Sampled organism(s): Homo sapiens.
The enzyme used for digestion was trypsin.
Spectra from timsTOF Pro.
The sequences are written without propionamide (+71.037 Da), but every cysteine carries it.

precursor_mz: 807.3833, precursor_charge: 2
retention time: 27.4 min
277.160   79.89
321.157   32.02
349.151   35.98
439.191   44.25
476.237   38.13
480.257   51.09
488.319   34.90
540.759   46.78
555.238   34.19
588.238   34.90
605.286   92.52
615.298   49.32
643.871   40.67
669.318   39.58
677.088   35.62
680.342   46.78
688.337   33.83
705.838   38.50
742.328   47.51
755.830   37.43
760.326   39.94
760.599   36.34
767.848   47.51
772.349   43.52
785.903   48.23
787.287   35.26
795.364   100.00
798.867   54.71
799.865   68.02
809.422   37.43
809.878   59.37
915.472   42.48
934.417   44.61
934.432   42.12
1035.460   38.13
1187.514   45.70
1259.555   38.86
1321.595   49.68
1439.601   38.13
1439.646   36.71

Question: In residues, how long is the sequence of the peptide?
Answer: The peptide is 13 residues long.

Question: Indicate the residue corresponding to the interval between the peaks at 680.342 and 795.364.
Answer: Observed difference: 115.022. Matching residue: aspartate (D). Residue mass: 115.027.

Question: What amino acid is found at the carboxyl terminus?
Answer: The residue is arginine (R).

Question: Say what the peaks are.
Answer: 321.157 is y2-NH3, 476.237 is y8²⁺, 480.257 is y4, 540.759 is y9²⁺, 680.342 is y6, 742.328 is y12-NH3²⁺, 795.364 is y7, 798.867 is p-NH3²⁺, 934.432 is b7, 1259.555 is b11-NH3, 1439.646 is b12

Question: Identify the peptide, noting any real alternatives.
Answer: LYEQERDEAAAYR 0.99

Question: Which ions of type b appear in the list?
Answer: b7 and b12.

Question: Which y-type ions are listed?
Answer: y4, y6, y7, y8 and y9.